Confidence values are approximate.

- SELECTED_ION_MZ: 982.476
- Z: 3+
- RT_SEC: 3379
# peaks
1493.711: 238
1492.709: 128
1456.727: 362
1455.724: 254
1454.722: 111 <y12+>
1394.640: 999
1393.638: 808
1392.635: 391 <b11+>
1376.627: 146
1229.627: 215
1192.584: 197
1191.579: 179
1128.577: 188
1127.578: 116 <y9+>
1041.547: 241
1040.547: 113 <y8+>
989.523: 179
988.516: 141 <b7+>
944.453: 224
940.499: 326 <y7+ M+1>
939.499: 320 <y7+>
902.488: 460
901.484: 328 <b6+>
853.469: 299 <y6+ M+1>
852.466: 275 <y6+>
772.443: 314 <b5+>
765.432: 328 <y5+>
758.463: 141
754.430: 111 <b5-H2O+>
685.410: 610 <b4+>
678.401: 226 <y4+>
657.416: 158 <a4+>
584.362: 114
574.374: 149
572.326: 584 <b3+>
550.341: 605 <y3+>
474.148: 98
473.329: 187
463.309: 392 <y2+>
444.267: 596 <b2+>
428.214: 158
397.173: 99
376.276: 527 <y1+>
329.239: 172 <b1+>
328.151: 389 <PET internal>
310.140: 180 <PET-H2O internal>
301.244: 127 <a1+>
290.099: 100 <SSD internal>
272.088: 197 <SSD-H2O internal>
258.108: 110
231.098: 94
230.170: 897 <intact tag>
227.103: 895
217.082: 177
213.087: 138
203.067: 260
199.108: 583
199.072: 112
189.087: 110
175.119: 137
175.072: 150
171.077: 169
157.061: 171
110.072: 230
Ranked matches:
1. (+229.16)-VDQLSESSDSDVPETSTSSSQSSK(+229.16), 99%
Theoretical neutral mass: 2944.4039 Da
Matched intensity: 50%
Bond coverage: 18 of 23
Measured neutral mass: 2944.406 Da
Order not fixed by the main ion series: S8-D11, P13-T15

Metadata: Source organism: Drosophila melanogaster. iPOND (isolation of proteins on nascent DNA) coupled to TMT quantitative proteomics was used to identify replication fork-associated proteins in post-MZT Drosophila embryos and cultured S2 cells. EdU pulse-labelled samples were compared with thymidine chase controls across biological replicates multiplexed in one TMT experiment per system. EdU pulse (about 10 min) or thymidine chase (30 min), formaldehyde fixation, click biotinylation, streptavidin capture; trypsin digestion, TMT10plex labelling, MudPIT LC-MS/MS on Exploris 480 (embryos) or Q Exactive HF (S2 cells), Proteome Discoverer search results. Sample conditions: extract: iPOND streptavidin pull-down of EdU-labelled nascent chromatin; multiplexed conditions: EdU pulse and thymidine chase replicates. Cleaved with trypsin. The spectra were recorded with HCD fragmentation.